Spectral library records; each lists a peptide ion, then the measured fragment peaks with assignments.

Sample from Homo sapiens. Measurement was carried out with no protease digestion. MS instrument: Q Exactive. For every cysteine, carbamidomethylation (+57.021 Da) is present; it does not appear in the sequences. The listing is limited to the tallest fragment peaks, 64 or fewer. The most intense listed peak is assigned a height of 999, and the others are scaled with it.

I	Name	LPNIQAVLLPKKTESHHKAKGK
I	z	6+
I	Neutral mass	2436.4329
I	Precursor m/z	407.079
|ProductMz|height|assignment|
|:---|:---|:---|
|102.055|51|Imm-E|
|110.072|149|Imm-H|
|120.081|134||
|129.102|435|y1-H2O|
|136.076|77||
|143.118|143||
|166.061|22||
|171.112|39||
|183.149|26|a2|
|185.165|34||
|199.180|99||
|201.123|78||
|204.135|23|y2|
|205.642|44||
|211.144|52|b2|
|212.103|60||
|226.155|61||
|227.175|29||
|240.134|23||
|251.150|25||
|325.187|167|b3|
|342.213|32||
|382.091|24||
|382.233|32||
|389.226|25||
|391.230|34||
|391.374|52||
|398.238|33||
|402.233|25||
|410.277|37|a4|
|438.272|83|b4|
|455.300|72|internal-PKKT|
|561.803|39|y10++|
|562.003|22||
|562.318|35||
|568.342|67||
|662.824|24||
|668.418|65|y6|
|718.862|45||
|1007.605|45||
|1023.513|49||
|1118.632|50||
|1180.702|29||
|1186.576|37||
|1232.690|38|y11-H2O|
|1250.695|167|y11|
|1272.713|25||
|1347.737|35||
|1378.786|64|y12|
|1457.818|215|y13-H2O|
|1475.842|999|y13|
|1553.893|138||
|1588.901|22||
|1588.931|265|y14|
|1661.867|119||
|1695.968|37||
|1702.008|226|y15|
|1779.042|44||
|1801.061|43||
|1900.988|255||
|2033.076|88||
|2594.509|288||
|2667.567|364||
|2731.562|627||
Confidence: confident, 99%